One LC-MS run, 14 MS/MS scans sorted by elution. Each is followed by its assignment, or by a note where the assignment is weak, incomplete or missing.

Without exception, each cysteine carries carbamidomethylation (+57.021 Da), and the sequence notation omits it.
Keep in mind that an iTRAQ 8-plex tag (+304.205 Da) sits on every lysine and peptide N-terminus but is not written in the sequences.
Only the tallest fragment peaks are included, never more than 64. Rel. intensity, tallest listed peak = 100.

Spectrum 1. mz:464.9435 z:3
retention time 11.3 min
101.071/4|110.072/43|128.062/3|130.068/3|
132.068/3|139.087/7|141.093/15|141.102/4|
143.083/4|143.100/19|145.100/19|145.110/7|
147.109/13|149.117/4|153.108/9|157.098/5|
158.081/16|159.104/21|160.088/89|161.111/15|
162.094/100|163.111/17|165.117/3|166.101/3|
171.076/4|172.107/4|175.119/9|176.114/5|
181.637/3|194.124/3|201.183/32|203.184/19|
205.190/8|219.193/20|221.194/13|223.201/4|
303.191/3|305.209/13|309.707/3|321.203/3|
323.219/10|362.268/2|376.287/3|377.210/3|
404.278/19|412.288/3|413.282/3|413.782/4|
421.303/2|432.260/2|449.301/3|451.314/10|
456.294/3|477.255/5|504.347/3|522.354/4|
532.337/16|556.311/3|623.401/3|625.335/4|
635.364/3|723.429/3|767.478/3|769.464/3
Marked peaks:
101.071  Q immonium
110.072  H immonium
305.209  intact tag
376.287  a1
404.278  b1
451.314  y1
504.347  a2
522.354  y2
532.337  b2
723.429  y4
Top hit: VQHSNAK selected as M+1 70%; or something else 30%

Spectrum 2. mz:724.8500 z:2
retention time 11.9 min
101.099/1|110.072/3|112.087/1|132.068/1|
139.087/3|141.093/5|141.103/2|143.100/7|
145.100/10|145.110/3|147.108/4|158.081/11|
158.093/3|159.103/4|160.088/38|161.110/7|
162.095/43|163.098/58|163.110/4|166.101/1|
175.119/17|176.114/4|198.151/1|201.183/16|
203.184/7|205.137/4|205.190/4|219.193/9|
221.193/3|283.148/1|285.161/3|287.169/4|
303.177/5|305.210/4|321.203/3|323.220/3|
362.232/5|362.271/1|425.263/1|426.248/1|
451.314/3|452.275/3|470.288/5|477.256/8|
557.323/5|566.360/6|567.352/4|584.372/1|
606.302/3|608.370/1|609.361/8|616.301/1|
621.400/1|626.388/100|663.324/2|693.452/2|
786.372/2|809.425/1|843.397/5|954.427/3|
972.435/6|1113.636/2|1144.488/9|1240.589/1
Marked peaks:
112.087  R-NH3 immonium
158.093  y1-NH3
175.119  y1
303.177  y3
305.210  intact tag
362.232  b1
477.256  b2
606.302  b3
663.324  b4
786.372  y8
843.397  y9
954.427  y10-H2O
972.435  y10
Top hit: GDEGPP(ox)GSEGAR 35%; or something else 65%

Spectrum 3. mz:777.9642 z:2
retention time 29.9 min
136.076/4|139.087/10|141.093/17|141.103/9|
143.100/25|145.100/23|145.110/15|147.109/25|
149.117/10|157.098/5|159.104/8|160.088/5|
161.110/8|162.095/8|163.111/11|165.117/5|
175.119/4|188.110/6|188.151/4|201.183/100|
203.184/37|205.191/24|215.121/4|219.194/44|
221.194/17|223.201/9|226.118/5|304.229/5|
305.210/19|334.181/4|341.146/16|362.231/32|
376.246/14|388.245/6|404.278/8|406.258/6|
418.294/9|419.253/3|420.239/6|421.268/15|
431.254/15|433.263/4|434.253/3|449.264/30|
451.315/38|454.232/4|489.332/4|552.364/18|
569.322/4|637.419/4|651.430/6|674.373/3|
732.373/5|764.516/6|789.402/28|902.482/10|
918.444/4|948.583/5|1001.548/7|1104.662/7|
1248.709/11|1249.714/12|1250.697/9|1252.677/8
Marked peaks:
305.210  intact tag
341.146  internal PQD
362.231  b1
421.268  a2
431.254  b2-H2O
449.264  b2
451.315  y1
552.364  y2
651.430  y3
674.373  b4
764.516  y4
789.402  b5
902.482  b6
1001.548  b7
1104.662  y7
Top hit: GSPQDLVTK selected as M+2 99%
Elemental formula: C54[13C]14H117N17[15N]2O21
Organism: Homo sapiens
Order not shown by the fragments: P3-Q4

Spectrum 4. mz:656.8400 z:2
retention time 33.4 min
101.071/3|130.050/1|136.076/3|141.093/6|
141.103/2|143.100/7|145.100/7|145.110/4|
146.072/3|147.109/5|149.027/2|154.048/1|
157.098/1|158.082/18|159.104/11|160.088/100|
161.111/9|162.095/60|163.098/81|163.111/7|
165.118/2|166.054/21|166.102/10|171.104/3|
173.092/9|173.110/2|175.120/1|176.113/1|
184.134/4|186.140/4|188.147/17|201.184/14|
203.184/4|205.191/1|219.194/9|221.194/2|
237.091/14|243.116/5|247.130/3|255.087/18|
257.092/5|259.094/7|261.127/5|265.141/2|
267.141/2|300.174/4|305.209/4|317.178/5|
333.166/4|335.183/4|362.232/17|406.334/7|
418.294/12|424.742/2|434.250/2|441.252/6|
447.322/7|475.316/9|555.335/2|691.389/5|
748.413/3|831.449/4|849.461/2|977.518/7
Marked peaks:
101.071  Q immonium
166.054  y1
173.092  y2-CH4SO
237.091  y2
418.294  b1
447.322  a2
475.316  b2
691.389  b4
748.413  b5
831.449  b6-H2O
849.461  b6
977.518  b7
Top hit: IGTDGTQVAM(ox) 90%
Elemental formula: C47[13C]7H93N14[15N]O20S
Precursor mass error: +0.6 ppm
Organism: Homo sapiens
Order not shown by the fragments: T3-D4

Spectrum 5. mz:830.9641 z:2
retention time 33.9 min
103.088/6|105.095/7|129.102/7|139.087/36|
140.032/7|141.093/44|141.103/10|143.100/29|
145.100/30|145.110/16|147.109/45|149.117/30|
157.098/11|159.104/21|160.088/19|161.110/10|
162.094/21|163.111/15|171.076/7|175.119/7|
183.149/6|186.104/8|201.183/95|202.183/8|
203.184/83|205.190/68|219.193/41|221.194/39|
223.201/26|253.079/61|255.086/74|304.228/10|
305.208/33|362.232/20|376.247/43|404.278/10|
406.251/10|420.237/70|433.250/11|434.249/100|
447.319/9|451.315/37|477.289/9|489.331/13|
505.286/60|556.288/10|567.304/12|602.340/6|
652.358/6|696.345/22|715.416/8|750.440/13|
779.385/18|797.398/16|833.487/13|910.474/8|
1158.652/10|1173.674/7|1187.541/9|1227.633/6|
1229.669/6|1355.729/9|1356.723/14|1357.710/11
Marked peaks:
305.208  intact tag
420.237  b1
451.315  y1
567.304  b2
696.345  b3
750.440  y4
779.385  b4-H2O
797.398  b4
910.474  b5
Top hit: DFETIGQNK selected as M+1 80%; or something else 20%

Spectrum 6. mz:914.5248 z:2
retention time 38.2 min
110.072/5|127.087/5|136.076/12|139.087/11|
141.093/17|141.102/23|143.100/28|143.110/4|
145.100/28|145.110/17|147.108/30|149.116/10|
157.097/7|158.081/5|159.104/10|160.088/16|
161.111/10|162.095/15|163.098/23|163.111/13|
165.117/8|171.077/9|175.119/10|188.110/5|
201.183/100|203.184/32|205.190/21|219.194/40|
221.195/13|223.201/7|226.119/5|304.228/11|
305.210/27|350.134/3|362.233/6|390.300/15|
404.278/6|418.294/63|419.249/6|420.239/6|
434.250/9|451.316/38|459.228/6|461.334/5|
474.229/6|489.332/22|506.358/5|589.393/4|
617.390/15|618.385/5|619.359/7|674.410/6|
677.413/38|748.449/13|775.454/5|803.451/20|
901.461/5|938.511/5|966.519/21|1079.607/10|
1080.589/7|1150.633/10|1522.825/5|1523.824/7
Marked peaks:
136.076  Y immonium
305.210  intact tag
350.134  internal GEY
390.300  a1
418.294  b1
451.316  y1
461.334  a2
489.332  b2
589.393  a3
617.390  b3
674.410  b4
677.413  y3
748.449  y4
775.454  a5
803.451  b5
966.519  b6
1079.607  b7
1150.633  b8
Top hit: LAQGEYIAPEK selected as M+1 99%
Elemental formula: C69[13C]14H135N19[15N]2O24
Order not shown by the fragments: P9-E10

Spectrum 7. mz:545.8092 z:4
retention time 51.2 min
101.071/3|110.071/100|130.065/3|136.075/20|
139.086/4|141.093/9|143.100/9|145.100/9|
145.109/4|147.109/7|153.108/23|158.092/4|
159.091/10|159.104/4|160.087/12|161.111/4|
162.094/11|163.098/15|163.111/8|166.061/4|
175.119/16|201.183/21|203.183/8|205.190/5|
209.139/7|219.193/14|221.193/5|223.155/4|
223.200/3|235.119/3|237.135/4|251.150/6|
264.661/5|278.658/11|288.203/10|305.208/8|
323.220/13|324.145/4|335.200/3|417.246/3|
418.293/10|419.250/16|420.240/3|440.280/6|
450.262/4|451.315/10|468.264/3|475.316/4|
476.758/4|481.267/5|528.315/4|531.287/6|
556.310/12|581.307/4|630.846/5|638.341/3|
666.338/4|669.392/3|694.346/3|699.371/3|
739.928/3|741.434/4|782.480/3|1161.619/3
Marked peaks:
110.071  H immonium
136.075  Y immonium
158.092  y1-NH3
175.119  y1
278.658  b2 2+
305.208  intact tag
335.200  b3 2+
419.250  b1
450.262  y4 2+
528.315  a2
556.310  b2
581.307  y6 2+
630.846  y7 2+
669.392  b3
699.371  y8 2+
782.480  b4
1161.619  y6
Top hit: NHLLHVFDEYKR selected as M+1 99%
Elemental formula: C86[13C]14H155N27[15N]2O25
Organism: Homo sapiens
Order not shown by the fragments: F7-D8, E9-K11

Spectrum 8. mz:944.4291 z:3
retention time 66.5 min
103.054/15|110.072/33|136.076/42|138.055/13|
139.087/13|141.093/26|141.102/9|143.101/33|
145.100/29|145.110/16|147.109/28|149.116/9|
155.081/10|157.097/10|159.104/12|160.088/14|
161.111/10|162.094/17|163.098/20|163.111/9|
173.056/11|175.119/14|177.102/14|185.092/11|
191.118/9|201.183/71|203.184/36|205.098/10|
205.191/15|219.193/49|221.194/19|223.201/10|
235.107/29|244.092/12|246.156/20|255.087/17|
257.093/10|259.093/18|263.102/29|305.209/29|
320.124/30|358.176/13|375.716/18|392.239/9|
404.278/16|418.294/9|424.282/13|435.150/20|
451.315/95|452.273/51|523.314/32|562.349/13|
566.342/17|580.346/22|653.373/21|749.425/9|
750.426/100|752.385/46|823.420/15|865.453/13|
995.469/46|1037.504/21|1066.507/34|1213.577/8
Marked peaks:
244.092  internal GDA
305.209  intact tag
320.124  internal FDG
375.716  y4 2+
424.282  a1
435.150  internal DGFD
451.315  y1
523.314  b2
566.342  y2
653.373  y3
750.426  y4
752.385  b5
823.420  b6
865.453  y5
995.469  b8
1037.504  y7
1066.507  b9
1213.577  b10
Top hit: FAGGDAGDAFDGFDFGDDPSDK 99%
Elemental formula: C111[13C]14H175N29[15N]2O44
Precursor mass error: -5.8 ppm
Organism: Homo sapiens
Order not shown by the fragments: F1-A2, G3-D5, G7-D8, D11-F15, G16-D17

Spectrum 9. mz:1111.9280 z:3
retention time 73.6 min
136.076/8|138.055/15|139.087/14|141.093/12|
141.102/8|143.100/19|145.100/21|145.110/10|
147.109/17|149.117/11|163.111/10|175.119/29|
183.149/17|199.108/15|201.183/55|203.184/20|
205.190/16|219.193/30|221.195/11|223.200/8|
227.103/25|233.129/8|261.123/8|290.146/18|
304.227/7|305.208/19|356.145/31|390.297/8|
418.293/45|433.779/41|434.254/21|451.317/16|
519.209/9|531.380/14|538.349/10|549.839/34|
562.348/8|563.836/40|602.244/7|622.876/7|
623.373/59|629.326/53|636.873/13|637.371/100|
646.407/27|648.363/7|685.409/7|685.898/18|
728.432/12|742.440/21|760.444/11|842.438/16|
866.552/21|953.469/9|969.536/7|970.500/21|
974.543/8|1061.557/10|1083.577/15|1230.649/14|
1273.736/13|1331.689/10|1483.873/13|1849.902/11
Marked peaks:
136.076  Y immonium
175.119  y1
199.108  internal PE-CO
227.103  internal PE
233.129  internal PY-CO
261.123  internal PY
290.146  y2
356.145  internal PEE
433.779  b2 2+
434.254  b1
519.209  internal PEEY
563.836  b4 2+
629.326  y5
637.371  b5 2+
685.898  b6 2+
742.440  b7 2+
842.438  y7
866.552  b2
953.469  y8-NH3
970.500  y8
1083.577  y9
1230.649  y10
1273.736  b5
1331.689  y11
1483.873  b7
1849.902  y15
Top hit: EKPYFPIPEEYTFIQNVPLEDR selected as M+1 99%
Elemental formula: C142[13C]14H234N34[15N]2O44
Organism: Homo sapiens
Order not shown by the fragments: P3-Y4, P8-Y11, N16-V17, P18-E20

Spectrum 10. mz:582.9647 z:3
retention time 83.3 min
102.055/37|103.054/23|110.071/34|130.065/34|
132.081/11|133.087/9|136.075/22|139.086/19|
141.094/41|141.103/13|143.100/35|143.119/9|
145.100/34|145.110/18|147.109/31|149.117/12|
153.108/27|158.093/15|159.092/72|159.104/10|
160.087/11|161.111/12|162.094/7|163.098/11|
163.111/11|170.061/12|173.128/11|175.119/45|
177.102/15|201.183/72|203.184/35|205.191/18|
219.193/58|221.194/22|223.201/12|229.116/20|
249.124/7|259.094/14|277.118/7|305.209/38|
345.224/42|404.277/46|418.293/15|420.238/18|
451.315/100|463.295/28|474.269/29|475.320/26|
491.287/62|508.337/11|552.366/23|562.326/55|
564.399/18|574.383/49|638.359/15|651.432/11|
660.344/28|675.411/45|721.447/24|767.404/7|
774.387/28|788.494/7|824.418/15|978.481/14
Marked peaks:
102.055  E immonium
158.093  y1-NH3
159.092  W immonium
175.119  y1
345.224  y3
463.295  a1
474.269  y4
491.287  b1
638.359  b2
660.344  y5
767.404  b3
774.387  y6
824.418  b4
978.481  y8
Top hit: WFEGFNWEGLR selected as M+2 99%
Elemental formula: C77[13C]7H113N20[15N]O20
Organism: Homo sapiens
Order not shown by the fragments: G9-L10

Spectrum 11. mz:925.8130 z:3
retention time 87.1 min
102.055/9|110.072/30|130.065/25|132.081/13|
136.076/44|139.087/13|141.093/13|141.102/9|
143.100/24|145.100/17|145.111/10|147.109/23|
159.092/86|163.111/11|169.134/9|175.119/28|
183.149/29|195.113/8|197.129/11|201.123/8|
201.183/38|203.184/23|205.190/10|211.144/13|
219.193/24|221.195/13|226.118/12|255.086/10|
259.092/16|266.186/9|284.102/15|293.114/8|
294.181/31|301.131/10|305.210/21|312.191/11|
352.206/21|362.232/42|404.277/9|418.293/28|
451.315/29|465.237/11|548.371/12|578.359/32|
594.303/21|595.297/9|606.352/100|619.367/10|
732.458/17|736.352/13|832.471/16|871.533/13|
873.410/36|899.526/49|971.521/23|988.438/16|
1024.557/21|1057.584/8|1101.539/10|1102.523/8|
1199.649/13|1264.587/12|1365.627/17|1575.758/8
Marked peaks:
110.072  H immonium
136.076  Y immonium
159.092  W immonium
169.134  internal PV-CO
175.119  y1
183.149  internal PI-CO
195.113  internal PP
197.129  internal PV
211.144  internal PI
294.181  internal PPV
301.131  internal WN
305.210  intact tag
312.191  internal PIT
362.232  b1
578.359  a3
594.303  internal PPVWN
606.352  b3
736.352  y5
871.533  a6
873.410  y6
899.526  b6
988.438  y7
1199.649  b8
1264.587  y9
1365.627  y10
1575.758  y12
Top hit: GPFPPVWNPITYLDHNNFWR selected as M+1 99%
Elemental formula: C127[13C]7H184N33[15N]O31
Organism: Homo sapiens
Order not shown by the fragments: P2-F3, P4-V6, W7-N8, P9-I10, Y12-L13, N16-W19

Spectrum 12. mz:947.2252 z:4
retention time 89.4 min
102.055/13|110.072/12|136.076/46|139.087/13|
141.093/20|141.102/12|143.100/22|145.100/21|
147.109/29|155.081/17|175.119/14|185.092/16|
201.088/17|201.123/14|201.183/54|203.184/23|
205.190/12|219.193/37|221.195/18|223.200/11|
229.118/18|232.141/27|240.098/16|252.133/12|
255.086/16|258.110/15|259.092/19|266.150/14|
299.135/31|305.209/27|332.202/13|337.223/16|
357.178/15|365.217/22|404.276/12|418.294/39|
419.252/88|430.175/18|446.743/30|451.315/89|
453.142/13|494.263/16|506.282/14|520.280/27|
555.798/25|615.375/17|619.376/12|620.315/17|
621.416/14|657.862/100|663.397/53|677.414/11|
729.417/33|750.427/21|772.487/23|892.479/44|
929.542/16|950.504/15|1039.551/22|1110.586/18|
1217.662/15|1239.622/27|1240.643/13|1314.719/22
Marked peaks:
102.055  E immonium
136.076  Y immonium
155.081  internal PG
185.092  internal PS
201.088  internal AE
201.123  internal EV-CO
229.118  internal EV
240.098  internal EQ-H2O
252.133  internal PPG
258.110  internal EQ
299.135  internal PSN
305.209  intact tag
332.202  y3 2+
357.178  internal VEQ
365.217  internal PPGI
419.252  b1
430.175  internal PSNM
451.315  y1
615.375  b3
657.862  y10 2+
663.397  y3
729.417  b4
750.427  y4
892.479  b5
950.504  y6
1039.551  b6
1110.586  b7
1217.662  y9
1239.622  b8
1314.719  y10
Top hit: NPVNYFAEVEQIAFDPSNMPPGIEASPDK selected as M+1 50%; or NPVNYFAEVEQIAFDPSN(deam)MPPGIEASPDK 30%; or NPVNYFAEVEQ(deam)IAFDPSNMPPGIEASPDK 10%
The extra dalton could be deamidation or an isotope peak.
Organism: Homo sapiens

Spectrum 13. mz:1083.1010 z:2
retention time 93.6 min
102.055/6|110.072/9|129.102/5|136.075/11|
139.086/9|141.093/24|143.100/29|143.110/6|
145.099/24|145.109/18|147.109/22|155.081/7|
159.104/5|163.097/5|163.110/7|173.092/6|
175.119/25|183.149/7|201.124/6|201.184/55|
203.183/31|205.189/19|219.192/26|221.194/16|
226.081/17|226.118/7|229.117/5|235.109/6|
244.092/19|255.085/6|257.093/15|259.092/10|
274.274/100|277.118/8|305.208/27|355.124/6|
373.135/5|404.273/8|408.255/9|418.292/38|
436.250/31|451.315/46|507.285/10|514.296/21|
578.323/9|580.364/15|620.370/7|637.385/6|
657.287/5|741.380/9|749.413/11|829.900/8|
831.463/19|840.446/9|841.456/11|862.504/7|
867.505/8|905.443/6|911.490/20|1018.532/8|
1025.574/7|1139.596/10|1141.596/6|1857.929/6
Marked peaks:
102.055  E immonium
175.119  y1
305.208  intact tag
408.255  a1
436.250  b1
507.285  b2
514.296  y4
620.370  b3
749.413  b4
831.463  y7
862.504  b5
Top hit: MALELLTQEFGIPIER selected as M+1 90%
Elemental formula: C91[13C]7H162N23[15N]O28S
Organism: Homo sapiens
Order not shown by the fragments: L6-E9, F10-I12, P13-E15

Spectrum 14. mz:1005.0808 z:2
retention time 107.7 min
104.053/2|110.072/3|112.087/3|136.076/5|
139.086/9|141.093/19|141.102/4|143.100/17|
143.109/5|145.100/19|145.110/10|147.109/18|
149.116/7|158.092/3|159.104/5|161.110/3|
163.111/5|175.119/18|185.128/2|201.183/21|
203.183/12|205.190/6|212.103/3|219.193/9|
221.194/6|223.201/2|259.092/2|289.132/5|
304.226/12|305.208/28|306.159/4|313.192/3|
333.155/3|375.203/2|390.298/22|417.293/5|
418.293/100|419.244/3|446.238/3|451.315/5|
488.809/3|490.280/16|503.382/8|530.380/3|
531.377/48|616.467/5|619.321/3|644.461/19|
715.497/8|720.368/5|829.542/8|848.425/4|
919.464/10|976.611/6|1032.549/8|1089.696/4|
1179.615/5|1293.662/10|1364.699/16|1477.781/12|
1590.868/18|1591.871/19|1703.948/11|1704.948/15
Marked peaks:
104.053  M immonium
112.087  R-NH3 immonium
158.092  y1-NH3
175.119  y1
185.128  internal LA
289.132  y2-NH3
306.159  y2
333.155  internal ANF
375.203  internal NFL
390.298  a1
418.293  b1
419.244  y3
446.238  internal LANF
490.280  y4
503.382  a2
531.377  b2
616.467  a3
619.321  y5
644.461  b3
715.497  b4
720.368  y6
829.542  b5
848.425  y7
919.464  y8
976.611  b6
1032.549  y9
1089.696  b7
1179.615  y10
1293.662  y11
1364.699  y12
1477.781  y13
1590.868  y14
1591.871  y14 isotope
Top hit: ILLANFLAQTEALMR selected as M+1 99%
Elemental formula: C84[13C]7H154N23[15N]O24S
Organism: Homo sapiens
Order not shown by the fragments: none

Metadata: The sample was sourced from Homo sapiens. Experimental condition: material: uterosacral ligament connective tissue. Digested with trypsin. What were the spectra measured on? Q Exactive.